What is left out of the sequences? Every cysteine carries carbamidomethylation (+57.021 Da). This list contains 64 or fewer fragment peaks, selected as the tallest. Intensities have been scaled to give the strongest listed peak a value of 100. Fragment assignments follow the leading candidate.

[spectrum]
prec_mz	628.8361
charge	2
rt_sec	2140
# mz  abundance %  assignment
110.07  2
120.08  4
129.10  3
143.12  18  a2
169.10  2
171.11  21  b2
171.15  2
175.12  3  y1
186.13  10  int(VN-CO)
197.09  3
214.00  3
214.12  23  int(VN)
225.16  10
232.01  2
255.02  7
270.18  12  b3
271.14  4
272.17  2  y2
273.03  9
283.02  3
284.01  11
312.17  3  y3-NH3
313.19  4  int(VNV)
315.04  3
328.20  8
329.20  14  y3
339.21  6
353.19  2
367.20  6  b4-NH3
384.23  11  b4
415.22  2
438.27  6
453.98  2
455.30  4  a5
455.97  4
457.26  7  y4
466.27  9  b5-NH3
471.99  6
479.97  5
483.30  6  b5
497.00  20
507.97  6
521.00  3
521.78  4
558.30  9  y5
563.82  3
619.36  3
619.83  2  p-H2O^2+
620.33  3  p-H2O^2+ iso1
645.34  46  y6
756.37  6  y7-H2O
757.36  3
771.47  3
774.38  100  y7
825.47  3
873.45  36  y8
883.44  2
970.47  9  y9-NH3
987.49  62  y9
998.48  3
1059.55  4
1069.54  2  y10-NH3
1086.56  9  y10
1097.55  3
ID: GLVNVESTQGPR
Posterior probability: 99%
Other candidates: none found
Modifications: none
Error: +4.4 ppm
Intensity explained: 72%
Protein: Zinc finger and SCAN domain-containing protein 20 (ZSCAN20, P17040)
Protein positions: 458-469
Taxon: Homo sapiens

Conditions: Sample: Homo sapiens. Frag. method: HCD.